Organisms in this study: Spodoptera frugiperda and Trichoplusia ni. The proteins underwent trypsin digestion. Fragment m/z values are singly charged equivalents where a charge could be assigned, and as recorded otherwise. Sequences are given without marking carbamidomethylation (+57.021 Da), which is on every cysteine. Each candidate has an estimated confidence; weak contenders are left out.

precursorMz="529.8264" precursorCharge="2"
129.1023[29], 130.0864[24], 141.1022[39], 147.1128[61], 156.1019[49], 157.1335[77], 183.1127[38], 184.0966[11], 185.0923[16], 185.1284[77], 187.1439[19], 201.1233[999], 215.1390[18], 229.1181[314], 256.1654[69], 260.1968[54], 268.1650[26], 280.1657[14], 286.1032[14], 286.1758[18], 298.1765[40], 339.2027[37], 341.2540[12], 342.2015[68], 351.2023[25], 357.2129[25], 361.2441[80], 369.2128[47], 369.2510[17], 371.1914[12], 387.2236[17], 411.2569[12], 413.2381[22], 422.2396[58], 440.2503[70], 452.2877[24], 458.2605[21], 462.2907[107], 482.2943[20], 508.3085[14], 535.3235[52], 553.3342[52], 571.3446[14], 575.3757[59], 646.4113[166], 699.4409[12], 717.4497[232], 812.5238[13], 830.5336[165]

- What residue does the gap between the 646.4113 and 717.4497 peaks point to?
  The two peaks differ by 71.0384; this matches alanine (A), residue mass 71.0371.

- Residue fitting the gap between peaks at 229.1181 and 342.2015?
  A difference of 113.0834 is observed; it matches leucine or isoleucine (L/I), residue mass 113.0841.

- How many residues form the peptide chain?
  10 residues.

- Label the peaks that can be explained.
  147.1128 → y1 +K
260.1968 → y2 +I
361.2441 → y3 +T
462.2907 → y4 +T
575.3757 → y5 +L
646.4113 → y6 +A
717.4497 → y7 +A
830.5336 → y8 +L
229.1181 → b2 +DI
342.2015 → b3 +L
413.2381 → b4 +A
129.1023 → y1-H2O
130.0864 → y1-NH3
699.4409 → y7-H2O
812.5238 → y8-H2O
201.1233 → a2
157.1335 → internal LA-CO
185.1284 → internal LA
187.1439 → internal LT-CO
215.1390 → internal LT
256.1654 → internal LAA
268.1650 → internal ALT-H2O
286.1758 → internal ALT
357.2129 → internal AALT
369.2510 → internal ILAA
387.2236 → internal ALTT

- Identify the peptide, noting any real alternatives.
  - DILAALTTIK, high

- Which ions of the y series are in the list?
  y1, y2, y3, y4, y5, y6, y7 and y8.

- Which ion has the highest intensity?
  Peak m/z 201.1233 -> a2: the first 2 residues (DI), charge 1+, minus CO.

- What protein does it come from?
  Dicer-2-PA (A0A2P1DM58, Spodoptera frugiperda), residues 1196 to 1205; number of other genes with the same peptide: 2.

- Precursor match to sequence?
  Referenced to the computed m/z of 529.8264, the error is -0.1 ppm.